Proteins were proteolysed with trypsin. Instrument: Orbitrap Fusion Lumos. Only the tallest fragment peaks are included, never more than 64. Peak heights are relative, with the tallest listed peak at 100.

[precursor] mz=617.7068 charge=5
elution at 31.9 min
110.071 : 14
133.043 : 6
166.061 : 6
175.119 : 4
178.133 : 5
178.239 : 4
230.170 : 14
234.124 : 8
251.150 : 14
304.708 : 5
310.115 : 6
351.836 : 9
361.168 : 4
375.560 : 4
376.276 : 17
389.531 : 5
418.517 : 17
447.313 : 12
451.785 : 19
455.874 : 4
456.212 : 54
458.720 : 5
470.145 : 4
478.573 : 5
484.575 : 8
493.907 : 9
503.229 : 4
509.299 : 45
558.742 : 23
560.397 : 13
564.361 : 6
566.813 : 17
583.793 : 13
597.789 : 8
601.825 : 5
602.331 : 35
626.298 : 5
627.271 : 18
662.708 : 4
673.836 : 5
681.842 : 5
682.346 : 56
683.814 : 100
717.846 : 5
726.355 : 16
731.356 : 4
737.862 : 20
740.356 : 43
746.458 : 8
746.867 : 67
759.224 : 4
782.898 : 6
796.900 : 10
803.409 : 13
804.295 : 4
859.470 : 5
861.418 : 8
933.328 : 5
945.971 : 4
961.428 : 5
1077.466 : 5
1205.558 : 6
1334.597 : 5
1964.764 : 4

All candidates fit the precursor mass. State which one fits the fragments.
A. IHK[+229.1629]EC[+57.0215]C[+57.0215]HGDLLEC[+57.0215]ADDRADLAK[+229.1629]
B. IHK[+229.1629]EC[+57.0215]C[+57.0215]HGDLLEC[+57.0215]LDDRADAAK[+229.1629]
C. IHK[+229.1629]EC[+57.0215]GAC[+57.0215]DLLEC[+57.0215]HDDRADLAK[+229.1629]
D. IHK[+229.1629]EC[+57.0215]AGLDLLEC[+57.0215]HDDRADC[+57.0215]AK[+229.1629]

It is A, IHK[+229.1629]EC[+57.0215]C[+57.0215]HGDLLEC[+57.0215]ADDRADLAK[+229.1629]. Matched b and y ion counts: 23 for A, 17 for B, 10 for C and 4 for D.

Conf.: 0.99
Peak assignments: 376.276 [y1]; 447.313 [y2]; 560.397 [y3]; 746.458 [y5]; 451.785 [y6²⁺]; 509.299 [y7²⁺]; 566.813 [y8²⁺]; 602.331 [y9²⁺]; 682.346 [y10²⁺]; 746.867 [y11²⁺]; 803.409 [y12²⁺]; 945.971 [y15²⁺]; 251.150 [b2]; 304.708 [b3²⁺]; 597.789 [b7²⁺]; 626.298 [b8²⁺]; 683.814 [b9²⁺]; 456.212 [b9³⁺]; 740.356 [b10²⁺]; 493.907 [b10³⁺]; 796.900 [b11²⁺]; 861.418 [b12²⁺]; 1205.558 [b18²⁺]; 673.836 [y10-NH3²⁺]; 737.862 [y11-H2O²⁺]; 731.356 [b10-H2O²⁺]; 310.115 [int(HGD)]; 470.145 [int(C[+57.0215]HGD)]; 110.071 [Imm-H]; 133.043 [Imm-C(cam)]; 230.170 [whole tag]